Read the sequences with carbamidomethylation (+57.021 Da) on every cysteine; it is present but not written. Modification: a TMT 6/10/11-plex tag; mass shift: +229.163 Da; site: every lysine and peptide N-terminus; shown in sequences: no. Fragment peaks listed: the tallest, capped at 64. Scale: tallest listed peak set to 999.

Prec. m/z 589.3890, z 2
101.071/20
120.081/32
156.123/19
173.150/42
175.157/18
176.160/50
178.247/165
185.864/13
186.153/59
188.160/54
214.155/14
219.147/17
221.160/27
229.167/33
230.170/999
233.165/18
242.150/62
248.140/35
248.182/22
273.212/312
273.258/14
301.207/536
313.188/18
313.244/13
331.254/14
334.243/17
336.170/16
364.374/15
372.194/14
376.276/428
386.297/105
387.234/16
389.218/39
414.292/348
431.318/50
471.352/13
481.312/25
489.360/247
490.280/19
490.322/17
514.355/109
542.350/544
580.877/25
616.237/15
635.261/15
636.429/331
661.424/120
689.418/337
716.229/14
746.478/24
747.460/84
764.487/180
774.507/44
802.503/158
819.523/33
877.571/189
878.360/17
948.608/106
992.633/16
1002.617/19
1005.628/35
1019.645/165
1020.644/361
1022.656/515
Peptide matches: {"AAAVFIK": "60%", "other": "40%"}
Peak identities:
230.170 cleaved tag
542.350 b4
301.207 b1
376.276 y1
689.418 b5
636.429 y3
273.212 a1
489.360 y2
877.571 y6
802.503 b6
661.424 a5
514.355 a4
242.150 int. AAV
774.507 a6
389.218 int. AAVF
120.081 F immonium
580.877 precursor-NH3^2+
471.352 y2-H2O

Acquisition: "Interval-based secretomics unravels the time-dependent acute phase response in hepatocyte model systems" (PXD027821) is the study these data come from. Sample species: Homo sapiens. Recorded for this sample: material: secretome (cell culture supernatant). Digest: trypsin. Acquired on Q Exactive.